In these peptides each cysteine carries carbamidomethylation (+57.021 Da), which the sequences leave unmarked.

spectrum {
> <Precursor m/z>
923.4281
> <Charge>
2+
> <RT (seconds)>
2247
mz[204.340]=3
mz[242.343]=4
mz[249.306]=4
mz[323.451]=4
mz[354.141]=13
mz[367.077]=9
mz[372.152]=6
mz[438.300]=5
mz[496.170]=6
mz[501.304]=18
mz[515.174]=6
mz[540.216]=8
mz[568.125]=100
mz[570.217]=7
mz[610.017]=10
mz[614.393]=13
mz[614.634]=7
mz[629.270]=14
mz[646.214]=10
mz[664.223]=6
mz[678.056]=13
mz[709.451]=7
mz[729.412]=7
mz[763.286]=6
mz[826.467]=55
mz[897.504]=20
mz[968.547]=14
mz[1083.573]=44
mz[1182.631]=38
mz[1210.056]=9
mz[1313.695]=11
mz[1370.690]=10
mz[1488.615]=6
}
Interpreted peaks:
501.304	y5
614.393	y6 +I
729.412	y7 +D
826.467	y8 +P
897.504	y9 +A
968.547	y10 +A
1083.573	y11 +D
1182.631	y12 +V
1313.695	y13 +M
1370.690	y14 +G
664.223	b7
763.286	b8 +V
515.174	b6-H2O
646.214	b7-H2O
Putative peptide: DDSGTGMVDAAPDIGPTVK (99%)
Monoisotopic mass: 1844.8462 Da
Precursor mass error: -2.5 ppm
Share of listed intensity explained: 52%
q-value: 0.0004

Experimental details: Sample source (organism): Arabidopsis thaliana. GSrhino tag affinity purification on IgG magnetic beads from total protein extracts (some with DSP cross-linking or digitonin, or TAP), on-bead or in-solution Trypsin/Lys-C digestion, label-free LC-MS/MS on LTQ Orbitrap Velos or Q Exactive. Proteolytic enzyme: trypsin.